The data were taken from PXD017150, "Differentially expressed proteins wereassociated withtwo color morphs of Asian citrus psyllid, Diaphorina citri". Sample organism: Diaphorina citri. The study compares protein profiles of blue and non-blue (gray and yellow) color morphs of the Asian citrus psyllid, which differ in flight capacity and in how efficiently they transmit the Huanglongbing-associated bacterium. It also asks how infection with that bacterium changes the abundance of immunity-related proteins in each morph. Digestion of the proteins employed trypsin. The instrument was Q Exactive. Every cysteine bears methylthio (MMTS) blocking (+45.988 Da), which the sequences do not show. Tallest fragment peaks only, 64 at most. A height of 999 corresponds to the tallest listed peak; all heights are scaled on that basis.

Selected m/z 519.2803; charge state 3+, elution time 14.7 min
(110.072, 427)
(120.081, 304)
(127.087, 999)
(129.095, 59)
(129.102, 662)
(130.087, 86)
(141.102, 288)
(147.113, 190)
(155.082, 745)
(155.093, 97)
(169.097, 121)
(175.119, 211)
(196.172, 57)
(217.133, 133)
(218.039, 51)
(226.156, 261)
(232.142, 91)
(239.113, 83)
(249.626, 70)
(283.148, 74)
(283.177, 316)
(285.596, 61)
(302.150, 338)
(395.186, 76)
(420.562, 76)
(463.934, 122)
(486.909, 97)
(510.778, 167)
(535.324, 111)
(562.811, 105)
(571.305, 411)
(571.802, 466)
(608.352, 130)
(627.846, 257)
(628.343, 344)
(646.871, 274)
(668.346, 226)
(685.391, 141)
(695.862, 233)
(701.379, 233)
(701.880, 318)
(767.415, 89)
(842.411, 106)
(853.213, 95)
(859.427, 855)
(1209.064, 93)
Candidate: GPFLGPKPSEENKR 90%
PTMs: none | Monoisotopic mass: 1554.8154 Da | Error: +2.3 ppm | Precursor neutral mass: 1554.819 Da
Fragment annotation: imm(F) = 120.081, a2 = 127.087, b2 = 155.082, y1 = 175.119, int PK = 226.156, int GPK = 283.177, b3 = 302.150, y10++ = 571.305, y10++ iso1 = 571.802, y11++ = 627.846, y11++ iso1 = 628.343, y12++ = 701.379, y12++ iso1 = 701.880, y7 = 859.427